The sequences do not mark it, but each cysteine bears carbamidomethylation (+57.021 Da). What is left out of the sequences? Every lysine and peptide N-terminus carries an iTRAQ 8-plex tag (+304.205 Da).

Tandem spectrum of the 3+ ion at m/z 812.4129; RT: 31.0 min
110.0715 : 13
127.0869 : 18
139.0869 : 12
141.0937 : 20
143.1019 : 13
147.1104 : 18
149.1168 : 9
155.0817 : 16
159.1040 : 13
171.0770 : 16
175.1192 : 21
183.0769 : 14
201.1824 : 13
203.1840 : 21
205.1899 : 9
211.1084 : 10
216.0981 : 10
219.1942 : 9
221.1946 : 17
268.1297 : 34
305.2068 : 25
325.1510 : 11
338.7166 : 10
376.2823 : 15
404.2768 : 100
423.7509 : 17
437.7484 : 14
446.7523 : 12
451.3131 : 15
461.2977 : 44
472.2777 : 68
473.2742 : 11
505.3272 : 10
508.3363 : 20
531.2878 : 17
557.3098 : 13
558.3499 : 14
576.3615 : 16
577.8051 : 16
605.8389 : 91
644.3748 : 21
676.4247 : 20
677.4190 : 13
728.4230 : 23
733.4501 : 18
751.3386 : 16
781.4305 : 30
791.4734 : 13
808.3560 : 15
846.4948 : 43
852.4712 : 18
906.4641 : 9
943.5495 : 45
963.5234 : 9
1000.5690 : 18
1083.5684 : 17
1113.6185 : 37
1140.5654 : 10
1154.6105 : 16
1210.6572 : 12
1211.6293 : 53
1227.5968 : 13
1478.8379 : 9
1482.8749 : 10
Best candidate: VTATNTAGSTSCQAHLQVER, probability 0.99
Formula: C92[13C]7H167N32[15N]O36S; Theoretical neutral mass: 2434.2177 Da; Mass error: -0.4 ppm; Share of listed intensity explained: 25%; Cleavages seen: 12 of 19; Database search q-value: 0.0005; Neutral mass: 2434.217 Da
Fragment annotation: {"110.0715": "imm(H)", "175.1192": "y1", "216.0981": "int(AGS)", "376.2823": "a1", "404.2768": "b1", "505.3272": "b2", "531.2878": "y4", "558.3499": "b3-H2O", "576.3615": "b3", "644.3748": "y5", "677.4190": "b4", "781.4305": "y6", "852.4712": "y7", "963.5234": "b7", "1140.5654": "y9", "1227.5968": "y10"}

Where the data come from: Sampled organism(s): Sus scrofa domesticus. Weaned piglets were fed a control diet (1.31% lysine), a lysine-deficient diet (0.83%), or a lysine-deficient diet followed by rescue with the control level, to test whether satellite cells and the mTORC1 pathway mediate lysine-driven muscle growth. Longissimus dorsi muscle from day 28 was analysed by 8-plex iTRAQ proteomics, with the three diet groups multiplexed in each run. Conditions of this sample: run type: fraction series; strain: Duroc x Landrace x Large White crossbred; material: longissimus dorsi skeletal muscle; multiplexed diets: control (1.31% lysine), lysine deficiency (0.83% lysine), lysine rescue, pooled reference; fraction: 14. The peptides come from proteins digested with trypsin. The instrument in this experiment was Orbitrap Fusion; ions were fragmented by HCD.